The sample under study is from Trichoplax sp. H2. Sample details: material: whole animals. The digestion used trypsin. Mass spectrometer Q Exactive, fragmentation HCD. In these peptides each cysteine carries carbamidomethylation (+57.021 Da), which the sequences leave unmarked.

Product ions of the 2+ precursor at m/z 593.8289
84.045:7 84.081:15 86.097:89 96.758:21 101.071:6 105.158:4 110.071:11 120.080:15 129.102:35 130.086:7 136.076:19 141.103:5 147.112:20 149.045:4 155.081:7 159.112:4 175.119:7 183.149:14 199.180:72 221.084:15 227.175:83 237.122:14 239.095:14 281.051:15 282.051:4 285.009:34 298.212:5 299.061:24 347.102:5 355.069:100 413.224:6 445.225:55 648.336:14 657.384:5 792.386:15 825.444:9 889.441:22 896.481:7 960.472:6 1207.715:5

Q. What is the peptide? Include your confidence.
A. {"ILAPGSPM[Oxidation]ISGK": "confident"}

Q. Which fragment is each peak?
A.
- immonium K-17, 84.081
- immonium L/I, 86.097
- y1-18, 129.102
- y1-17, 130.086
- y1, 147.112
- internal PG, 155.081
- a2, 199.180
- b2, 227.175
- b3, 298.212
- y9-64(2+), 413.224
- y9(2+), 445.225
- y6, 648.336
- y8, 792.386
- y9-64, 825.444
- y9, 889.441
- b9, 896.481
- y10, 960.472

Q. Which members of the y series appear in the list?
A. y1, y6, y8, y9 and y10.

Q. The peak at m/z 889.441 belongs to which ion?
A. The signal at m/z 889.441 is annotated y9: the last 9 residues (PGSPMISGK), charge 1+.

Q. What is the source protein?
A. DUF4440 domain-containing protein (TRIADDRAFT_63889, B3RW04, Trichoplax adhaerens), residues 37 to 48.